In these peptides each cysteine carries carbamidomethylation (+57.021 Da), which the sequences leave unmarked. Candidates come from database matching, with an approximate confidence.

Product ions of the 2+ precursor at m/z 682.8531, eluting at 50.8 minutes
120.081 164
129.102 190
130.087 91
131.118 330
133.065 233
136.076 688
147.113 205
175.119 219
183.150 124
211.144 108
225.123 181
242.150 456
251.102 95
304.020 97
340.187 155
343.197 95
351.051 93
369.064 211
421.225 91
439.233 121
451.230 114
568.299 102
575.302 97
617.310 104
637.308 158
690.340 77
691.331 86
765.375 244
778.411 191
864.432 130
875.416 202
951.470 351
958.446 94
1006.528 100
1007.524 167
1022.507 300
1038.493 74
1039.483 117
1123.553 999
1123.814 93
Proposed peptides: {"LQTASVQWFER": "secure"}
Modified residues: none
Monoisotopic mass: 1363.6884 Da
Precursor error: +2.3 ppm
Cleavages seen: 8 of 10
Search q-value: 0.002
Protein match: Adenylosuccinate lyase (ADSL, P30566)
Position in protein: 319-329
Specificity: one end was not made by the enzyme
Fragment annotation: 1123.553 = y9+ | 242.150 = b2+ | 951.470 = y7+ | 1022.507 = y8+ | 765.375 = y5+ | 175.119 = y1+ | 225.123 = b2-NH3+ | 120.081 = imm(F) | 637.308 = y4+ | 864.432 = y6+ | 451.230 = y3+ | 617.310 = y10-H2O++ | 343.197 = b3+

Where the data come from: Material from Homo sapiens was analysed. Cleavage enzyme: trypsin. Recorded with HCD fragmentation (instrument: Q Exactive).